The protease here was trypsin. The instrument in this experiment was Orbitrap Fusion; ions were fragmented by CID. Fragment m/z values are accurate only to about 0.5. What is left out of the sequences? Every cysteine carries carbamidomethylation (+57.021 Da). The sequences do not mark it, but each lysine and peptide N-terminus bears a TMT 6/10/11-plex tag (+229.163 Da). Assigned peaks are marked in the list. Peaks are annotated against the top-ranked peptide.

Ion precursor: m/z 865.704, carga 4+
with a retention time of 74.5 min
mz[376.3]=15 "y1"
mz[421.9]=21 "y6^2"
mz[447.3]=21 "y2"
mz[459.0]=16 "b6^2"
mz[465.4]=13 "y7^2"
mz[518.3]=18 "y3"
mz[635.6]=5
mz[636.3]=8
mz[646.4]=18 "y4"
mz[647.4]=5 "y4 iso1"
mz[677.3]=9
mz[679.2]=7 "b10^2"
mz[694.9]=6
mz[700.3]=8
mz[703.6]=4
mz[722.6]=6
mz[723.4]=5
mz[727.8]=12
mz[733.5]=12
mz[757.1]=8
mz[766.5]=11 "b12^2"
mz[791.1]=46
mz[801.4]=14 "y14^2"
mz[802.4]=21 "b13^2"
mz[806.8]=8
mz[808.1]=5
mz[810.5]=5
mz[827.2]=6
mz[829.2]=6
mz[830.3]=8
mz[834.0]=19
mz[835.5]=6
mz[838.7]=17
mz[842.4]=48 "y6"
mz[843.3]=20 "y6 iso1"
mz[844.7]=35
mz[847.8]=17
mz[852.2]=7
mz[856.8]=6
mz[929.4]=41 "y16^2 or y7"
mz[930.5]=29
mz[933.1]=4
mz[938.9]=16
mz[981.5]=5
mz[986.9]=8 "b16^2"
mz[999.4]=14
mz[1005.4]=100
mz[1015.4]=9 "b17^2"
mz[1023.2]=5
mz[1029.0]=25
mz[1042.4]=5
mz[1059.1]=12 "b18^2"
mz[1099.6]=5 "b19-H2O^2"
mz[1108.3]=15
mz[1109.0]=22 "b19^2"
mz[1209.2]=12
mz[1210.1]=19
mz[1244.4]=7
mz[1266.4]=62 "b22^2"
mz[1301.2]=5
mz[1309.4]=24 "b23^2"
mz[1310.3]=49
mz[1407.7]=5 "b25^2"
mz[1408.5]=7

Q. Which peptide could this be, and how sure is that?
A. ARPSQFPEQSSSAQQNGSVSDISPVQAAK
Estimated confidence: 0.99
Also possible: n/a